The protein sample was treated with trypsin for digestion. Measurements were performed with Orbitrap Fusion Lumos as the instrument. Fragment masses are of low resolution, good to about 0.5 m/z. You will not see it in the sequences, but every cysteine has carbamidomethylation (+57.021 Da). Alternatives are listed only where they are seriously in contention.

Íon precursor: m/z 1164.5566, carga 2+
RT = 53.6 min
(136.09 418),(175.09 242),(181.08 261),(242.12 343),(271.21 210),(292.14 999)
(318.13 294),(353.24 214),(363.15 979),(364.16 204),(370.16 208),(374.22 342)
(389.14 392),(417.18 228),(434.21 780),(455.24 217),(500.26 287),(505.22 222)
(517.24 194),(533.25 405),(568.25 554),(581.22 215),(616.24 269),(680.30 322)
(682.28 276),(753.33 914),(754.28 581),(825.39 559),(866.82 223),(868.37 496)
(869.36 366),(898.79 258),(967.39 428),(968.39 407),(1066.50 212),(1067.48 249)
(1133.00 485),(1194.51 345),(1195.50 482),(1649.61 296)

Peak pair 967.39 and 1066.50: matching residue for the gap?
A difference of 99.11 is observed; it matches valine (V), residue mass 99.07.

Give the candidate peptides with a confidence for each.
YQAAVM(+15.99)PLEDGAVVDANGHAQR
Match confidence: 0.99

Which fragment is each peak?
175.09 = y1; 292.14 = b2; 363.15 = b3; 364.16 = b3 isotope; 374.22 = y3; 417.18 = b4-NH3; 434.21 = b4; 505.22 = a5; 533.25 = b5; 568.25 = y5; 680.30 = b6; 682.28 = y6; 753.33 = y7; 754.28 = y7 isotope; 825.39 = y16++; 868.37 = y8; 898.79 = y17++; 967.39 = y9; 1066.50 = y10; 1194.51 = y12

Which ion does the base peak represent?
For m/z 292.14, the assignment is b2: the first 2 residues (YQ), charge 1+.

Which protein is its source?
Uncharacterized protein (SPN3US_0022, G5DEB5), residues 210 to 231.